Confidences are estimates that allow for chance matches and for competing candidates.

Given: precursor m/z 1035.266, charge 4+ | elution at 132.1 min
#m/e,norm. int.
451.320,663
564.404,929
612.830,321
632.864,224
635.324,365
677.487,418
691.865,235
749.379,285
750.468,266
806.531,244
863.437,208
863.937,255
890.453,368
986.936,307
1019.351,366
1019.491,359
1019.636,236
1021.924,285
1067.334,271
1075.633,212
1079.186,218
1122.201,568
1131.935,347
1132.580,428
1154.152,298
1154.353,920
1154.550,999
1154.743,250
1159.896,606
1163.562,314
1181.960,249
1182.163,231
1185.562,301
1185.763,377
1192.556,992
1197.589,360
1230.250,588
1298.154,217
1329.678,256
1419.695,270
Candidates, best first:
  [TMTpro]-EQQEAIEHIDEVQNEIDRLNEQAS[Phospho]EEILK[TMTpro], highly likely, 90%
Calculated mass: 4137.0400 Da
Share of listed intensity explained: 31%
Cleavages seen: 10 of 28
Neutral mass: 4137.035 Da
Peak labels: {"y1": 451.320, "y2": 564.404, "b8(2+)": 635.324, "y3": 677.487, "b9(2+)": 691.865, "b10(2+)": 749.379, "y4": 806.531, "b12(2+)": 863.437, "b12(2+) M+1": 863.937, "b5": 890.453, "y7-H3PO4": 1075.633, "b7": 1132.580, "y20-H3PO4(2+)": 1329.678}

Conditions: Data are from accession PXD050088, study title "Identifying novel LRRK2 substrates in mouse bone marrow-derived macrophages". The sample was obtained from Mus musculus. Conditions of this sample: material: bone marrow-derived macrophages. The peptides result from digestion with trypsin. Instrument: Orbitrap Eclipse, CID.